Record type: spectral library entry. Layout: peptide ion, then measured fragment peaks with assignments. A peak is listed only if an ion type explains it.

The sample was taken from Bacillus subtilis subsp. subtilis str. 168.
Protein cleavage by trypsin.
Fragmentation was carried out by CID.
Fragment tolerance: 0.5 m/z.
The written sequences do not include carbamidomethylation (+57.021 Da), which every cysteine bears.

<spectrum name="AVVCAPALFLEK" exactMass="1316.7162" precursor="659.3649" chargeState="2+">
<peak_list>
  <p m_z="270.2" I="5" ion="b3"/>
  <p m_z="402.3" I="7" ion="a4"/>
  <p m_z="430.3" I="5" ion="b4"/>
  <p m_z="501.4" I="14" ion="b5"/>
  <p m_z="524.8" I="10" ion="y9++"/>
  <p m_z="536.4" I="8" ion="y4"/>
  <p m_z="574.4" I="100" ion="y10++"/>
  <p m_z="631.5" I="5" ion="y5-H2O"/>
  <p m_z="650.2" I="42" ion="precursor-H2O++"/>
  <p m_z="782.6" I="10" ion="b8"/>
  <p m_z="817.5" I="60" ion="y7"/>
  <p m_z="818.5" I="7" ion="y7 13C"/>
  <p m_z="888.6" I="39" ion="y8"/>
  <p m_z="889.7" I="5" ion="y8 13C"/>
  <p m_z="929.6" I="5" ion="b9"/>
  <p m_z="1048.6" I="30" ion="y9"/>
  <p m_z="1147.7" I="9" ion="y10"/>
</peak_list>
</spectrum>
Certainty: 99%

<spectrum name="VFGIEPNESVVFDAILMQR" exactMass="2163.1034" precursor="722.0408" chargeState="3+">
<peak_list>
  <p m_z="303.2" I="13" ion="y2"/>
  <p m_z="417.3" I="14" ion="b4 or y3-NH3"/>
  <p m_z="434.3" I="62" ion="y3"/>
  <p m_z="528.0" I="13" ion="b10-H2O++"/>
  <p m_z="546.4" I="13" ion="b5"/>
  <p m_z="547.4" I="54" ion="y4"/>
  <p m_z="586.5" I="12" ion="b11++"/>
  <p m_z="660.6" I="34" ion="y5"/>
  <p m_z="731.4" I="18" ion="y6"/>
  <p m_z="753.0" I="61" ion="b14++"/>
  <p m_z="809.4" I="100" ion="b15++"/>
  <p m_z="846.8" I="29" ion="y7"/>
  <p m_z="866.0" I="83" ion="b16++"/>
  <p m_z="874.6" I="22" ion="y15++"/>
  <p m_z="886.4" I="16" ion="b8"/>
  <p m_z="959.6" I="37" ion="y17++"/>
  <p m_z="993.7" I="26" ion="y8"/>
  <p m_z="1072.7" I="27" ion="b10"/>
  <p m_z="1171.6" I="22" ion="b11"/>
  <p m_z="1504.9" I="13" ion="b14"/>
</peak_list>
</spectrum>
Certainty: 99%